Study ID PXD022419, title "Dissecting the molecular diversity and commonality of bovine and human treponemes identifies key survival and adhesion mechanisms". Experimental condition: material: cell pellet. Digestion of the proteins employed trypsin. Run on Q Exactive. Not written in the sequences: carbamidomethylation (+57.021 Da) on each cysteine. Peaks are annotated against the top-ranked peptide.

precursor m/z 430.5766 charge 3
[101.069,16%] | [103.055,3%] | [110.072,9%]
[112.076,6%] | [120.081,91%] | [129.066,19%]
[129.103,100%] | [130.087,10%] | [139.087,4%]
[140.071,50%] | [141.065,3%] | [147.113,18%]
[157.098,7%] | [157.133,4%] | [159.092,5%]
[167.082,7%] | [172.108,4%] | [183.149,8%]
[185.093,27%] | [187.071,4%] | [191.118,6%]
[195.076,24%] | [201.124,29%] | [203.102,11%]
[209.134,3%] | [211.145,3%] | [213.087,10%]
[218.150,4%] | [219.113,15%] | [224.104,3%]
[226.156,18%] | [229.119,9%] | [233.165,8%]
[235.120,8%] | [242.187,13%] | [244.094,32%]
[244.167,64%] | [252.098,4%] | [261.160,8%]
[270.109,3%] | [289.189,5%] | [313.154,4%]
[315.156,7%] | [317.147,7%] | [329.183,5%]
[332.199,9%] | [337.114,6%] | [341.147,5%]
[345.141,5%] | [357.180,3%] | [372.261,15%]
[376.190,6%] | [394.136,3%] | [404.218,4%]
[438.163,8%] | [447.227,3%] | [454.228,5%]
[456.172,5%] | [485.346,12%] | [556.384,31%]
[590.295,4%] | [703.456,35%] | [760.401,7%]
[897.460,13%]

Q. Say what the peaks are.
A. {"147.113": "y(1)", "244.167": "y(2)", "372.261": "y(3)", "485.346": "y(4)", "556.384": "y(5)", "703.456": "y(6)", "129.103": "y(1)-H2O", "130.087": "y(1)-NH3", "226.156": "y(2)-H2O", "213.087": "b(2)-H2O", "270.109": "b(3)-H2O", "341.147": "b(4)-H2O", "456.172": "b(5)-H2O", "203.102": "a(2)", "244.094": "internal GAD", "332.199": "internal LFA", "345.141": "internal TGAD", "357.180": "internal GADL", "376.190": "internal DLF", "447.227": "internal ADLF", "120.081": "F immonium"}

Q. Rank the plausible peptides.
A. ETGADLFALKPK, 99%
Another precursor seems to contribute: SPLPHGIWDAAK/3 at m/z 431.23, with b(2) 185.093, y(2) 218.150, y(3) 289.189, y(4) 404.218, y(5) 590.295, y(7) 760.401, y(8) 897.460